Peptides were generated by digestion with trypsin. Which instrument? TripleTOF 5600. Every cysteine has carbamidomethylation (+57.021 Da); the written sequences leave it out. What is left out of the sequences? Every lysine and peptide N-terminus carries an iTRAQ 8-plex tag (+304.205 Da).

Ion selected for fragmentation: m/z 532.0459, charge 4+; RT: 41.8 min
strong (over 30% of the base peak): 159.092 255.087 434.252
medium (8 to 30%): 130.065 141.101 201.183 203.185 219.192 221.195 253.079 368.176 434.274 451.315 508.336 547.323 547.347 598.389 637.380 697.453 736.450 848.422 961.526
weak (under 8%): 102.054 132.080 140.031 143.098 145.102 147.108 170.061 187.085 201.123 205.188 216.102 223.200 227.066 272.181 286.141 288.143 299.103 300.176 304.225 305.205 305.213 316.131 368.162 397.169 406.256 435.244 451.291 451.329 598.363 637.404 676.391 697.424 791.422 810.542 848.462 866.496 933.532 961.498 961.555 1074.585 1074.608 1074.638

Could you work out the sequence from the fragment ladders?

In neutral form, the 4+ precursor at m/z 532.0459 has a mass of 2124.154 Da.

For the y series, read from the C-terminus and start from water plus a proton (19.018):
y1 451.315: +432.297 = K(+304.21)
y2 508.336: +57.021 = G
y3 637.380: +129.044 = E
y4 736.450: +99.070 = V
Last y -> MH+ (whole peptide): 1388.71 = unidentified residues

From a start of one proton (1.007), the b ions read from the N-terminal end:
b1 434.252: +433.245 = E with the terminal +304.21
b2 547.347: +113.095 = L/I
b3 676.391: +129.044 = E
b4 791.422: +115.031 = maybe D
b6 961.526: +170.104 = possibly A + V, or G + L/I
b7 1074.608: +113.082 = L/I

Joining the ladders at b 1074.608 and y 736.450: 315.11 = possibly E + W

That gives ELE<gap 115.031><gap 170.104>L<gap 315.11>VEGK; these steps do not settle the rest. Read L as L or I.

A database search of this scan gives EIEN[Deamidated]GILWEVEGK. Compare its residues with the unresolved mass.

N[Deamidated] weighs 115.027, for the gap of 115.031.
GI weighs 170.106, for the gap of 170.104.
WE weighs 315.122, for the gap of 315.11.
The peptide's calculated mass is 2124.156 Da.

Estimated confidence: very high
Assignments: 102.054 is immonium E, 159.092 is immonium W, 286.141 is int(N[Deamidated]GI), 305.213 is cleaved tag, 406.256 is a1, 434.252 is b1, 451.315 is y1, 508.336 is y2, 547.347 is b2, 637.380 is y3, 676.391 is b3, 736.450 is y4, 791.422 is b4, 848.422 is b5, 848.462 is y5-NH3, 961.526 is b6, 1074.608 is b7